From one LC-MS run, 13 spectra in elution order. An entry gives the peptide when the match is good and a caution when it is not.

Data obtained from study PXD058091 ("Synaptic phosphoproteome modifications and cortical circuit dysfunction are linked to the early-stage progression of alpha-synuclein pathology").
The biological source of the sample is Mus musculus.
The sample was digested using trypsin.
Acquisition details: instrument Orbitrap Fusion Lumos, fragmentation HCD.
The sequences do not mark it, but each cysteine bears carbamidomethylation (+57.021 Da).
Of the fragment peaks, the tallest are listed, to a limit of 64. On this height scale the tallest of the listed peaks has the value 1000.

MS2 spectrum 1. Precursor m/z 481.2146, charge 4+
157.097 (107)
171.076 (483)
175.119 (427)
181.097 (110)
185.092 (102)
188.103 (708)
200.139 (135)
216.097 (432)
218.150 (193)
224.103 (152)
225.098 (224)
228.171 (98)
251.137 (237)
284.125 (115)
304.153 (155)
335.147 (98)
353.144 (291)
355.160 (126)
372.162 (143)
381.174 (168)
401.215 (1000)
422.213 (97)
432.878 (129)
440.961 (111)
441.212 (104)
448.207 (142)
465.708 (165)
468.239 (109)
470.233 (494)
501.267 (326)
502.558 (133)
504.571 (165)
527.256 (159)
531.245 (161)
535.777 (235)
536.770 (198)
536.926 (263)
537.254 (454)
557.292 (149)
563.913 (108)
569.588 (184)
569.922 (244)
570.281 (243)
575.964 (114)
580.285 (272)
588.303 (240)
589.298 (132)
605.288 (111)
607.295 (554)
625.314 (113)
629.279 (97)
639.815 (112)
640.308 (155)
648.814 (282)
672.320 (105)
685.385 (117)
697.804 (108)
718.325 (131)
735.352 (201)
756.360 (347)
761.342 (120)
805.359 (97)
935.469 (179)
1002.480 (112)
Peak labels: 175.119: y1, 401.215: y3, 353.144: y5^2, 629.279: y10^2, 697.804: y11^2, 805.359: y13^2, 569.588: y14^3, 216.097: b2, 470.233: y4-H3PO4, 607.295: y5-H3PO4, 304.153: y5-H3PO4^2, 735.352: y6-H3PO4, 935.469: y8-H3PO4, 468.239: y8-H3PO4^2, 536.770: y9-H3PO4^2, 580.285: y10-H3PO4^2, 648.814: y11-H3PO4^2, 756.360: y13-H3PO4^2, 188.103: a2, 157.097: internal PS-CO, 185.092: internal PS, 225.098: internal HS, 569.922: y14^3 13C
Proposed peptides:
* NTPSQHSHSIQHS[+79.9663]PER: 99%
Precursor mass error: +3.4 ppm | Backbone bonds with an ion: 7 of 15

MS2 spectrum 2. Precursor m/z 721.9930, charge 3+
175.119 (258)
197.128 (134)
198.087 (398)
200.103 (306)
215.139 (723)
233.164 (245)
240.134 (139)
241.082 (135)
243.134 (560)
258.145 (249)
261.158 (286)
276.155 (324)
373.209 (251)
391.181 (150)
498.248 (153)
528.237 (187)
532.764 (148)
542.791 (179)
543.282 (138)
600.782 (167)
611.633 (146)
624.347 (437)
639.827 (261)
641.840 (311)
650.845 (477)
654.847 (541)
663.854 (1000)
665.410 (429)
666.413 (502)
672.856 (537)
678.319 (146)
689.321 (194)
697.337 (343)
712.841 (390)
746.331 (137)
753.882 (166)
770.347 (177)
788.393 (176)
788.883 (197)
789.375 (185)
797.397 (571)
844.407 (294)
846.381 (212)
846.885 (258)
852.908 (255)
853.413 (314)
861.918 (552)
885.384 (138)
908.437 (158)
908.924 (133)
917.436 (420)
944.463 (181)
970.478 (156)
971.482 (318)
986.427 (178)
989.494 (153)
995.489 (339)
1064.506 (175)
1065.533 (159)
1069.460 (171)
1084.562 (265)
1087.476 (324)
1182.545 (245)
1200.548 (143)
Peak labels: 276.155: y2, 391.181: y3, 528.237: y4, 770.347: y6, 995.489: y8, 498.248: y8^2, 746.331: y12^2, 846.381: y14^2, 258.145: y2-H2O, 1064.506: y9-H3PO4, 532.764: y9-H3PO4^2, 639.827: y11-H3PO4^2, 697.337: y12-H3PO4^2, 753.882: y13-H3PO4^2, 797.397: y14-H3PO4^2, 861.918: y15-H3PO4^2, 198.087: b3-H2O, 689.321: parent-H3PO4^3, 846.885: y14^2 13C
Proposed peptides:
* GSAQESLDTIS[+79.9663]PKNQHDEK: 98%
Precursor mass error: +4.2 ppm | Backbone bonds with an ion: 7 of 18

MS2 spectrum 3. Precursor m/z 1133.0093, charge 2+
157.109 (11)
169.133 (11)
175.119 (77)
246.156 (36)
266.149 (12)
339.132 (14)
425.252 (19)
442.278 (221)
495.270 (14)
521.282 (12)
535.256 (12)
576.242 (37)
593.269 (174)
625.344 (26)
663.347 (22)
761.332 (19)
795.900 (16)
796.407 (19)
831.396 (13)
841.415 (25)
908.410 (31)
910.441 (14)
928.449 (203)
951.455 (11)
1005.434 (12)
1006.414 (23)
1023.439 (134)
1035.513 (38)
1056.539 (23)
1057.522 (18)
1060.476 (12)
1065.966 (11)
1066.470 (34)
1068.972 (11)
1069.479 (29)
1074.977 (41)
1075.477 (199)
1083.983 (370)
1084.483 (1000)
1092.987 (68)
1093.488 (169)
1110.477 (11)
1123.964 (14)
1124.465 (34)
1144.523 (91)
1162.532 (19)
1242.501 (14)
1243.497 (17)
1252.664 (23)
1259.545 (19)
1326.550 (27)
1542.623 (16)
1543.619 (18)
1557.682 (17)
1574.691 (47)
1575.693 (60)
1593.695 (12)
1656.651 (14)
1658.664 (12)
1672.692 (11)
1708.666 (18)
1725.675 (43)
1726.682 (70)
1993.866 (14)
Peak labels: 175.119: y1, 246.156: y2, 831.396: y9, 928.449: y10, 1056.539: y11, 1252.664: y13, 157.109: y1-H2O, 910.441: y10-H2O, 1574.691: y16-NH3, 795.900: y17-H3PO4^2, 796.407: y17-H3PO4^2 13C, 1575.693: y16-NH3 13C
Proposed peptides:
* SVSESSPGDS[+79.9663]PVKPPEGSSGAAR: 75%
* S[+79.9663]VSESSPGDSPVKPPEGSSGAAR: 10%

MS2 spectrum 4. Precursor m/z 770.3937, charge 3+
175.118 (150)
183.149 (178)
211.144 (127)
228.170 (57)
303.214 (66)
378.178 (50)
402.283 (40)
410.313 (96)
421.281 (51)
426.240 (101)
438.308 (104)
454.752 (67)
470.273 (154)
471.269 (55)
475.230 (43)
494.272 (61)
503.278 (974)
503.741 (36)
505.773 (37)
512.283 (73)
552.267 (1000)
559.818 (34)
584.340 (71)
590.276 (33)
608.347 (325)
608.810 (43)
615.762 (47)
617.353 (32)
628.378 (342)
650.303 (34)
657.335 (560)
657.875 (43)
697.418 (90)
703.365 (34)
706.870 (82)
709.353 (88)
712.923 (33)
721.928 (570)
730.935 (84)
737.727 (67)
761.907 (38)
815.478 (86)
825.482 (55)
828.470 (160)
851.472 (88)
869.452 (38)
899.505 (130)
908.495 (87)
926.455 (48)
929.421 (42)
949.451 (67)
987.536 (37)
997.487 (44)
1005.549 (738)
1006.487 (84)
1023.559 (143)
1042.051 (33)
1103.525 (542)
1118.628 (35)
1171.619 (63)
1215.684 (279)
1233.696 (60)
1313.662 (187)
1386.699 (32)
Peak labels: 175.118: y1, 303.214: y2, 926.455: y8, 997.487: y9, 584.340: b6, 697.418: b7, 825.482: b8, 628.378: y5-NH3, 828.470: y8-H3PO4, 899.505: y9-H3PO4, 1171.619: y12-H3PO4, 1386.699: y14-H3PO4, 1042.051: y21-H3PO4^2, 1023.559: b10-NH3, 512.283: b10-NH3^2, 737.727: parent-H3PO4^3
Proposed peptides:
* KAAAELLQSQGSQAGGS[+79.9663]QTLKR: 80%
* KAAAELLQSQGSQAGGSQT[+79.9663]LKR: 10%

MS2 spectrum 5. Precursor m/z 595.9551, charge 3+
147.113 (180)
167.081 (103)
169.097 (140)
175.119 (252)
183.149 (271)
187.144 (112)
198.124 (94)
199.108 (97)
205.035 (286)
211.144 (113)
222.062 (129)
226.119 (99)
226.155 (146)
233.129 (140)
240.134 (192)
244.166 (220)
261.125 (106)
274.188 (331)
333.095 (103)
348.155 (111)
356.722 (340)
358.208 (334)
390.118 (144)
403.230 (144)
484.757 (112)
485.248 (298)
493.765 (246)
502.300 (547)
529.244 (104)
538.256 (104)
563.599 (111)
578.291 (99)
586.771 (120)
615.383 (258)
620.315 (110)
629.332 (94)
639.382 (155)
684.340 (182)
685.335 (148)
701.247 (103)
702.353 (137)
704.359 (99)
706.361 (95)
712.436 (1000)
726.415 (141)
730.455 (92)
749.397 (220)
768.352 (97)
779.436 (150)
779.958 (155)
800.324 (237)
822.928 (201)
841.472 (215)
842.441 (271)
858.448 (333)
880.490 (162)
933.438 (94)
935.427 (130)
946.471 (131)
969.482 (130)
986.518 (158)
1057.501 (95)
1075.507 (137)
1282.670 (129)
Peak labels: 147.113: y1, 358.208: y3, 639.382: y6, 726.415: y7, 986.518: y9, 493.765: y9^2, 701.247: b7, 800.324: b8, 484.757: y9-H2O^2, 485.248: y9-NH3^2, 198.124: b2-H2O, 199.108: b2-NH3, 702.353: b8-H3PO4
Proposed peptides:
* KSSSS[+79.9663]SGVPYSPAIPNK: 30%
* KSSS[+79.9663]SSGVPYSPAIPNK: 25%
* KSSSSS[+79.9663]GVPYSPAIPNK: 25%

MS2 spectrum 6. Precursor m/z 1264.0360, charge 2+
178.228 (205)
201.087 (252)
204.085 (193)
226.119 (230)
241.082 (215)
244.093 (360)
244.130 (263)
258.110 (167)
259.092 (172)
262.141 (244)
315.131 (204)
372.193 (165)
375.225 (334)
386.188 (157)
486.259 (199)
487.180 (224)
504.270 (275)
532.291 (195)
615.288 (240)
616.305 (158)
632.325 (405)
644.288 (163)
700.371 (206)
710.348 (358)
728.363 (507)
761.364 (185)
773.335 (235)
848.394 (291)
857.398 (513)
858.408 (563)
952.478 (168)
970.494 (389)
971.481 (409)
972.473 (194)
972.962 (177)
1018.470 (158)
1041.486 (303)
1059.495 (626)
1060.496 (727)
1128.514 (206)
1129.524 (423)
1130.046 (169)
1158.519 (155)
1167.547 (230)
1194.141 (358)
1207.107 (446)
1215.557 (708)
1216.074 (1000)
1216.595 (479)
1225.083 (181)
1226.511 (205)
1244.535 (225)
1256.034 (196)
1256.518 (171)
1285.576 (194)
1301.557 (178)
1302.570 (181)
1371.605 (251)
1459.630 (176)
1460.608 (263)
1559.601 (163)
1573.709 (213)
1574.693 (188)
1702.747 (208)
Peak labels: 262.141: y2, 375.225: y3, 504.270: y4, 632.325: y5, 761.364: y6, 848.394: y7, 1059.495: y9, 1226.511: y10, 244.093: b3, 315.131: b4, 487.180: b6, 728.363: b8, 857.398: b9, 970.494: b10, 244.130: y2-H2O, 486.259: y4-H2O, 615.288: y5-NH3, 1041.486: y9-H2O, 1128.514: y10-H3PO4, 1459.630: y13-H3PO4, 710.348: b8-H2O, 952.478: b10-H2O, 258.110: internal DAA, 858.408: b9 13C, 1060.496: y9 13C
Proposed peptides:
* GDAAGDKLELSEDS[+79.9663]PNSEQELDK: 85%
Precursor mass error: -2.9 ppm | Backbone bonds with an ion: 14 of 22 | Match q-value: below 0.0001

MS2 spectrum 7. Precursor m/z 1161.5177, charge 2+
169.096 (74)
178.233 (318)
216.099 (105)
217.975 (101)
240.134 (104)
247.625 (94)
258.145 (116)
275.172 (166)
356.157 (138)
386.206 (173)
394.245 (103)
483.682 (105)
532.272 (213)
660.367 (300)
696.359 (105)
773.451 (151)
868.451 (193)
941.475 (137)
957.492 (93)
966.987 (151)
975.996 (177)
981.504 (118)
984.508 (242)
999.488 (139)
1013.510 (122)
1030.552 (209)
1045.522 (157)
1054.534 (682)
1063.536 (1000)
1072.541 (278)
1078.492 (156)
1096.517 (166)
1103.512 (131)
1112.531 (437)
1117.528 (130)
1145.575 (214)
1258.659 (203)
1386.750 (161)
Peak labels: 275.172: y2, 532.272: y4, 660.367: y5, 773.451: y6, 1030.552: y8, 1145.575: y9, 1258.659: y10, 1386.750: y11, 258.145: y2-NH3, 386.206: y3-NH3, 356.157: b4-H3PO4, 1112.531: parent-H3PO4^2
Proposed peptides:
* SAS[+79.9663]QSS[+79.9663]LDKLDQELKEQQK: 30%
* SASQS[+79.9663]S[+79.9663]LDKLDQELKEQQK: 30%
* SAS[+79.9663]QS[+79.9663]SLDKLDQELKEQQK: 20%
* S[+79.9663]ASQSS[+79.9663]LDKLDQELKEQQK: 10%

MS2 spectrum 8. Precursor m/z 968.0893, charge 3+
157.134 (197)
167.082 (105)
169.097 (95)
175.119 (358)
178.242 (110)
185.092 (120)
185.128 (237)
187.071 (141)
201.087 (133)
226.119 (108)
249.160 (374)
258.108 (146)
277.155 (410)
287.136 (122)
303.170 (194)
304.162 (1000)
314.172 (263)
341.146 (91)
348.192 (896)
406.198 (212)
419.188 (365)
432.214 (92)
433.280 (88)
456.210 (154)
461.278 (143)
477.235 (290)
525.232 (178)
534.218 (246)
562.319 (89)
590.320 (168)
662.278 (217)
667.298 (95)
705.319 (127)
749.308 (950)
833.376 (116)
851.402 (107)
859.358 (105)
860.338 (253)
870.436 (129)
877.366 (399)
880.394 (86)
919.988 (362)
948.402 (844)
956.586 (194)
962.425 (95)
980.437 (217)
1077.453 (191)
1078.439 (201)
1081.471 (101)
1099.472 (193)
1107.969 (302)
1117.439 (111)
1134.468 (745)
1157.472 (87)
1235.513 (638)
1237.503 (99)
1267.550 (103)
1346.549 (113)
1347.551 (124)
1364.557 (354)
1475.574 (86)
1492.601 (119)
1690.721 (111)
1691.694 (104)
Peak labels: 175.119: y1, 304.162: y2, 419.188: y3, 534.218: y4, 662.278: y5, 749.308: y6, 877.366: y7, 948.402: y8, 1077.453: y9, 1134.468: y10, 1235.513: y11, 1364.557: y12, 1690.721: y15, 185.128: b2, 348.192: b3, 461.278: b4, 590.320: b5, 287.136: y2-NH3, 859.358: y7-H2O, 860.338: y7-NH3, 1117.439: y10-NH3, 1346.549: y12-H2O, 1107.969: y21-H3PO4^2, 157.134: a2, 433.280: a4, 167.082: internal PS-H2O, 185.092: internal PS, 187.071: internal GE, 201.087: internal EA, 249.160: internal LY-CO, 258.108: internal QE, 277.155: internal LY, 406.198: internal YLE, 456.210: internal PTQE, 1347.551: y12-H2O 13C
Proposed peptides:
* ALYLEPSDGVS[+79.9663]PTQETGEAQSQDDER: 75%
* ALYLEPS[+79.9663]DGVSPTQETGEAQSQDDER: 10%

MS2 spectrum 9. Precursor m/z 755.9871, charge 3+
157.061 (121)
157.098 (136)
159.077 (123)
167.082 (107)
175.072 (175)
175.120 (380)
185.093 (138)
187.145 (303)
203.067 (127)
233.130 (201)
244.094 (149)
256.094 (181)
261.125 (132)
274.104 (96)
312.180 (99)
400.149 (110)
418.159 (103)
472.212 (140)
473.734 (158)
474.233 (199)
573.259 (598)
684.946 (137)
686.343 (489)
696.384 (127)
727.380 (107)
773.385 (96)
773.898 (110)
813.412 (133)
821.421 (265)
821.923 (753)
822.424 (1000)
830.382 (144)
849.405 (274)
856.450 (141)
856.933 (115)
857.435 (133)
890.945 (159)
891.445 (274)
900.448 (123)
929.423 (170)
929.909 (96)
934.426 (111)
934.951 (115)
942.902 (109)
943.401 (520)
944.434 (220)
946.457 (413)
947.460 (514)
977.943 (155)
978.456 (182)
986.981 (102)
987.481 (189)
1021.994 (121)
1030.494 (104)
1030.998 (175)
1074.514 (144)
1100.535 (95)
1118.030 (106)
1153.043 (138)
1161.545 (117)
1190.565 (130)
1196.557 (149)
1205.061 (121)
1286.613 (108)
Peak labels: 175.120: y1, 727.380: y5
Proposed peptides:
* T[+79.9663]LPSEDEEGEEDKEFYLR: 35%
* TLPS[+79.9663]EDEEGEEDKEFYLR: 25%

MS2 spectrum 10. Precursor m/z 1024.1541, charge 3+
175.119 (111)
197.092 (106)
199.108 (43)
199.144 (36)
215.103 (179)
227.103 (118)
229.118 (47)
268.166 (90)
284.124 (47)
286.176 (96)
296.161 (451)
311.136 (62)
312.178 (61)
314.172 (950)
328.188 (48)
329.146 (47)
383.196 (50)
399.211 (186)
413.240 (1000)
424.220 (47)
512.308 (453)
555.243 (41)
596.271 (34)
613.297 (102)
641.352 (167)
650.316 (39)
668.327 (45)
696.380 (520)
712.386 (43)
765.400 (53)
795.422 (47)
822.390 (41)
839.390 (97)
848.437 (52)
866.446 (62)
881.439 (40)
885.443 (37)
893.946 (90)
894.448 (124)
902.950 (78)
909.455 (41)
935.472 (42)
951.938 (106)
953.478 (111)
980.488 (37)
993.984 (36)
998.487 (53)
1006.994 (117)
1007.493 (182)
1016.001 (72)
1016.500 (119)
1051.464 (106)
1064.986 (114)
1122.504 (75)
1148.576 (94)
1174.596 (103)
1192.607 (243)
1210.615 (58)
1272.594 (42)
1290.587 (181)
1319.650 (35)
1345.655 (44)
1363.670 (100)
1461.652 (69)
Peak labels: 175.119: y1, 312.178: y2, 399.211: y3, 696.380: y6, 1051.464: y9, 1122.504: y10, 1290.587: y12, 1461.652: y14, 951.938: y19^2, 1064.986: y21^2, 215.103: b2, 314.172: b3, 413.240: b4, 512.308: b5, 641.352: b6, 712.386: b7, 765.400: y7-H3PO4, 866.446: y8-H3PO4, 953.478: y9-H3PO4, 1192.607: y12-H3PO4, 1363.670: y14-H3PO4, 902.950: y19-H3PO4^2, 1016.001: y21-H3PO4^2, 197.092: b2-H2O, 296.161: b3-H2O, 795.422: b8-H2O, 286.176: a3, 199.108: internal EP-CO, 199.144: internal VV, 227.103: internal EP, 229.118: internal VE, 328.188: internal VVE, 329.146: internal PSGS, 555.243: internal PEPSGS, 1016.500: y21-H3PO4^2 13C
Proposed peptides:
* [+42.0106]-ATVVVEATEPEPSGSIGNPAASTS[+79.9663]PSLSHR: 98%
Precursor mass error: +3.7 ppm | Backbone bonds with an ion: 16 of 29 | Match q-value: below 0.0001

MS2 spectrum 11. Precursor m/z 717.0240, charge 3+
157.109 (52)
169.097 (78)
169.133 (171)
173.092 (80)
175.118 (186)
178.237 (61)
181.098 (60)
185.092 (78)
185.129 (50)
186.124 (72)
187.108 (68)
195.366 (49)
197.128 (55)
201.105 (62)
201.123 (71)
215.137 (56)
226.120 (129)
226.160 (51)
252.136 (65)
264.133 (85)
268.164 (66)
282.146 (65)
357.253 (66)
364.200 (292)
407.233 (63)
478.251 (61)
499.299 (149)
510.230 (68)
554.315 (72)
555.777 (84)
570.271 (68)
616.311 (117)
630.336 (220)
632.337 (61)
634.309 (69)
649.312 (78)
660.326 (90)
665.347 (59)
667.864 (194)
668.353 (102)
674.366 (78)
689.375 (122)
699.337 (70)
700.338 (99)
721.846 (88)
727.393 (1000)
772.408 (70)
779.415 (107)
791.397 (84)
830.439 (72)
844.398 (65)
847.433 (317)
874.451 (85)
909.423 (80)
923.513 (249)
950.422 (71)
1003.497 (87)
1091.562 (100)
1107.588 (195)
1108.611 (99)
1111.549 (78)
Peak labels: 175.118: y1, 499.299: y5, 630.336: y6, 727.393: y7, 364.200: y7^2, 923.513: y9, 1107.588: y11, 157.109: y1-H2O, 847.433: b10-H3PO4, 226.120: internal GPA, 252.136: internal GPP, 264.133: internal PPS-H2O, 268.164: internal GPL, 282.146: internal PPS
Proposed peptides:
* ASGPLS[+79.9663]PPTGPPSPVPMGPAVR: 55%
* ASGPLSPPT[+79.9663]GPPSPVPMGPAVR: 20%
* AS[+79.9663]GPLSPPTGPPSPVPMGPAVR: 10%
* ASGPLSPPTGPPS[+79.9663]PVPMGPAVR: 5%

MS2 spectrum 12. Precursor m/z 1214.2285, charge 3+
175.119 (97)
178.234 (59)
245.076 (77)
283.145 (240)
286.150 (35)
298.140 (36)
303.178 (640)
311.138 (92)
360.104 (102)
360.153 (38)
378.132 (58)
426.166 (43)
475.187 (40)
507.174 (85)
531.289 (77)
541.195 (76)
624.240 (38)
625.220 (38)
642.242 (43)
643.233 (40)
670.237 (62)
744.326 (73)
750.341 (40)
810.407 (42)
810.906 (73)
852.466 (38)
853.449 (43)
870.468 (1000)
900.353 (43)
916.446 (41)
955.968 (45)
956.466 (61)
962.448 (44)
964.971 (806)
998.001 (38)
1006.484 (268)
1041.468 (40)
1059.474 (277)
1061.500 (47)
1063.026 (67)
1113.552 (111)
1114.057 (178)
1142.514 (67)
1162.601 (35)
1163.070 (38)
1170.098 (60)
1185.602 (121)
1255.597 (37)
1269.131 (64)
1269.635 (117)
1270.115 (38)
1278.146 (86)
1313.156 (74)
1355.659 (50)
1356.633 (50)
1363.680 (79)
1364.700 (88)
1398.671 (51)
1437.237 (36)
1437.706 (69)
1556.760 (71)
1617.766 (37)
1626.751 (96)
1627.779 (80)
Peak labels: 175.119: y1, 303.178: y2, 531.289: y4, 870.468: y7, 1185.602: y10, 810.407: y13^2, 916.446: y15^2, 964.971: y16^2, 311.138: b2, 426.166: b3, 541.195: b4, 670.237: b5, 286.150: y2-NH3, 852.466: y7-H2O, 853.449: y7-NH3, 955.968: y16-H2O^2, 956.466: y16-NH3^2, 1006.484: y17-H3PO4^2, 1063.026: y18-H3PO4^2, 1113.552: y19-H3PO4^2, 1170.098: y20-H3PO4^2, 1313.156: y23-H3PO4^2, 1363.680: y24-H3PO4^2, 283.145: a2, 642.242: a5, 245.076: internal DE, 360.104: internal DDE, 378.132: internal FDD, 507.174: internal FDDE, 810.906: y13^2 13C, 1114.057: y19-H3PO4^2 13C
Proposed peptides:
* YFDDEFTAQSITIT[+79.9663]PPDRYDSLDPLELDQR: 90%
Precursor mass error: +9.4 ppm | Backbone bonds with an ion: 12 of 29

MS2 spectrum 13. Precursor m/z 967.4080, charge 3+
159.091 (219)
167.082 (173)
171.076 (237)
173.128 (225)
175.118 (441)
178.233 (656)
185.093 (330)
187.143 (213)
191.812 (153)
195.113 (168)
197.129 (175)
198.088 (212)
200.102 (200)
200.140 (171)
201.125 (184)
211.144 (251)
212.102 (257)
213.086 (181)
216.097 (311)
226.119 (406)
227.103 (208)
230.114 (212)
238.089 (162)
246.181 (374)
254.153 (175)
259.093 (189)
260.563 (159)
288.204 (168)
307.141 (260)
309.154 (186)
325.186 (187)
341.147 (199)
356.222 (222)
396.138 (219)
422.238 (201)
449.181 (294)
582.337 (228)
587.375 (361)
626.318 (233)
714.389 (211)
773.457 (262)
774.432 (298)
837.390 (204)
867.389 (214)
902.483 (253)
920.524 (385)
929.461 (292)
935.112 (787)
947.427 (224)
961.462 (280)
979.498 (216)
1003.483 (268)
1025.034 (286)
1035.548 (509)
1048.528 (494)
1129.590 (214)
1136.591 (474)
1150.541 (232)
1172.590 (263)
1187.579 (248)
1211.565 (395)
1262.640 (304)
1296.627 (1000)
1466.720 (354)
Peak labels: 246.181: y2, 587.375: y5, 773.457: y6, 920.524: y7, 1035.548: y8, 1136.591: y9, 1296.627: y10, 1466.720: y12, 200.102: b2, 449.181: internal DFW, 159.091: imm(W)
Proposed peptides:
* QACS[+79.9663]PCSSQSSSSGICTDFWDLLVK: 65%
* QACSPCSS[+79.9663]QSSSSGICTDFWDLLVK: 5%
* QACSPCS[+79.9663]SQSSSSGICTDFWDLLVK: 5%